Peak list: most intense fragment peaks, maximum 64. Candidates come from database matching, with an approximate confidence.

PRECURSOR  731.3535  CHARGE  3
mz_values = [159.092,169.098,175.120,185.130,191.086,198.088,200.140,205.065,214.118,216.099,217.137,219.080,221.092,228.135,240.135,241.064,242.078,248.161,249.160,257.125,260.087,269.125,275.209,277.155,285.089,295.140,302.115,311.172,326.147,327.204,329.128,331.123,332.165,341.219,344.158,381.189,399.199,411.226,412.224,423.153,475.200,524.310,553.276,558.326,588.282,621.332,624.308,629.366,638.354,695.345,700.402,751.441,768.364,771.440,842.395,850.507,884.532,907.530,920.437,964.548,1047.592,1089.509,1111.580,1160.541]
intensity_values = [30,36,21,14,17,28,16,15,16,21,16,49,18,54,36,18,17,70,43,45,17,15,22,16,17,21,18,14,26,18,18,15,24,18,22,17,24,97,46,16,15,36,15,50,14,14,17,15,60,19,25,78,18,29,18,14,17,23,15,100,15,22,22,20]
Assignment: GAQSMLYGSDAM(+15.99)GGVINIYTK (near certain)
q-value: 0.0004; Protein's organism: Nitrospira moscoviensis; Observed mass: 2191.039 Da; Order taken from the database: G1-Q3, Y7-A11, T20-K21
Identified fragments:
214.118,GGV internal
242.078,GSD-H2O internal
248.161,y2
257.125,b3
260.087,GSD internal
311.172,y5-NH3(2+)
326.147,b4-H2O
327.204,VIN internal
332.165,SML internal
341.219,INI internal
344.158,b4
411.226,y3
423.153,YGSD internal
475.200,b5
524.310,y4
588.282,b6
621.332,y5-NH3
638.354,y5
751.441,y6
850.507,y7
907.530,y8
964.548,y9
1047.592,y10-CH4SO
1111.580,y10

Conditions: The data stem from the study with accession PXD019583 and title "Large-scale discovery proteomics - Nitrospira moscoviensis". The sample is from Nitrospira moscoviensis. Recorded for this sample: strain: M-1; genome: NZ_CP011801.1; material: cells; medium: NOB mineral salts medium with nitrite; setting: membrane bioreactor, steady state; extract: membrane protein fraction (DDM solubilised). Protease used: trypsin. The instrument was Q Exactive.